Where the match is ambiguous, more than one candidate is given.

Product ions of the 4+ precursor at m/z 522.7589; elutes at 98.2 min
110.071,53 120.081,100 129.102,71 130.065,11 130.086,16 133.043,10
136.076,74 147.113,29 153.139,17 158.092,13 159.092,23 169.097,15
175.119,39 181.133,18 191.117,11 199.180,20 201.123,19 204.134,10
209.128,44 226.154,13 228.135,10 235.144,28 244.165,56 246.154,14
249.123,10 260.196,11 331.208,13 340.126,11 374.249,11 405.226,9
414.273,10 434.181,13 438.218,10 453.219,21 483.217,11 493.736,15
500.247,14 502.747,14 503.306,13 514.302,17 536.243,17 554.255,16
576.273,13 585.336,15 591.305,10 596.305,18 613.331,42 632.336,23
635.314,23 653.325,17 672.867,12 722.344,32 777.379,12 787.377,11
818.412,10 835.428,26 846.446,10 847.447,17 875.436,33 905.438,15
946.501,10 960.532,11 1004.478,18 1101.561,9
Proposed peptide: SDHLTVVNAFEGWEEAKR (0.99)
PTMs: none
Error: -0.3 ppm
Backbone bonds with an ion: 10 of 17
Protein: ATP-dependent DNA/RNA helicase DHX36 (Dhx36, Q8VHK9)
Protein positions: 747-764
Precursor neutral mass: 2087.006 Da
Interpreted peaks:
mz,ion
120.08,imm(F)
110.07,imm(H)
175.12,y1
875.44,y7
159.09,imm(W)
632.34,y5
635.31,b6-H2O
1004.48,y8
653.33,b6
536.24,b5-H2O
554.26,b5
493.74,y8-H2O++
502.75,y8++
158.09,y1-NH3
576.27,y9++
374.25,y3
340.13,b3
438.22,y7++
818.41,y6

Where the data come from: Species sampled: Mus musculus. Protease: trypsin. Measured on Orbitrap Exploris 480 (HCD).